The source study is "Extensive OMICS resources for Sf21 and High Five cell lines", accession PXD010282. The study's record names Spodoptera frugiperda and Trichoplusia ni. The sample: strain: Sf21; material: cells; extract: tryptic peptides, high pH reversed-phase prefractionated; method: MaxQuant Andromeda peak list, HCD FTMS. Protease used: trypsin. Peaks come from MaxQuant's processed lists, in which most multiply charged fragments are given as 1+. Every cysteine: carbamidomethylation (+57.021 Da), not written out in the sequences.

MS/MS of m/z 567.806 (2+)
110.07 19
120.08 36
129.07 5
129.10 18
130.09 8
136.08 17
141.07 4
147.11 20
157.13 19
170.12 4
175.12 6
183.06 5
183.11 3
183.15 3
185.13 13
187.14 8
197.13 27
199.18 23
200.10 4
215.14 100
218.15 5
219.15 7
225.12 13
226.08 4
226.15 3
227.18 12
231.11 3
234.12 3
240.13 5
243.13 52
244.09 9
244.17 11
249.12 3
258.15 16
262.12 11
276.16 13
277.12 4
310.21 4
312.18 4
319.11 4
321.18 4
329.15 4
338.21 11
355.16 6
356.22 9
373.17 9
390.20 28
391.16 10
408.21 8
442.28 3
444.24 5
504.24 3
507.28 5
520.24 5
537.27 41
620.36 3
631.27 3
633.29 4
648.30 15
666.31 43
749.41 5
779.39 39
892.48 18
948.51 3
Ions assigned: 147.11 y1 +K | 276.16 y2 +E | 390.20 y3 +N | 537.27 y4 +F | 666.31 y5 +E | 779.39 y6 +L | 892.48 y7 +L | 243.13 b2 +EL | 356.22 b3 +L | 129.10 y1-H2O | 130.09 y1-NH3 | 258.15 y2-H2O | 373.17 y3-NH3 | 520.24 y4-NH3 | 648.30 y5-H2O | 225.12 b2-H2O | 338.21 b3-H2O | 215.14 a2 | 199.18 int LL-CO | 226.08 int NE-H2O | 227.18 int LL | 234.12 int FN-CO | 244.09 int NE | 249.12 int EF-CO | 262.12 int FN | 277.12 int EF | 391.16 int EFN | 504.24 int LEFN | 120.08 immonium F
Match: ELLLEFNEK [99%]
Elemental formula: C52H83N11O17; Bond coverage: 7 of 8; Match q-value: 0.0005; From protein: Bis(5'-nucleosyl)-tetraphosphatase [asymmetrical] (LOC118265946, A0A2H1WF52); Protein positions: 128-136; Taxon: Spodoptera frugiperda; Measured neutral mass: 1133.597 Da